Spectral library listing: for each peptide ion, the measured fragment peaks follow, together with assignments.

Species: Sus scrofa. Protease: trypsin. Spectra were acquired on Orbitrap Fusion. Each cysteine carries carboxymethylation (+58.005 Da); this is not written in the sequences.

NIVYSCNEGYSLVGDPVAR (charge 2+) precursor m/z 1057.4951
[173.474,8]
[175.120,12] "y1"
[200.141,44] "a2"
[204.089,8]
[228.136,52] "b2"
[235.147,4] "int(VY-CO)"
[246.158,5] "y2"
[249.162,4]
[251.104,3] "int(YS)"
[263.141,5] "int(VY)"
[277.157,3]
[327.206,44] "b3"
[442.283,100] "y4"
[492.146,4] "int(SCNE)"
[557.314,4] "y5"
[614.334,45] "y6"
[655.214,3]
[662.334,11]
[713.403,23] "y7"
[725.405,4]
[826.488,14] "y8"
[854.461,4]
[863.448,5]
[913.523,34] "y9"
[979.482,3]
[981.416,4] "b8"
[1076.583,10] "y10"
[1077.573,7]
[1133.610,43] "y11"
[1202.579,5]
[1262.662,11] "y12"
[1359.673,4] "y13-NH3"
[1376.702,14] "y13"
[1537.719,13] "y14"
[1624.754,35] "y15"
[1625.202,3]
[1770.801,3] "y16-NH3"
[1787.820,25] "y16"
[1789.801,7]
[1886.873,5] "y17"
Estimated confidence: 0.99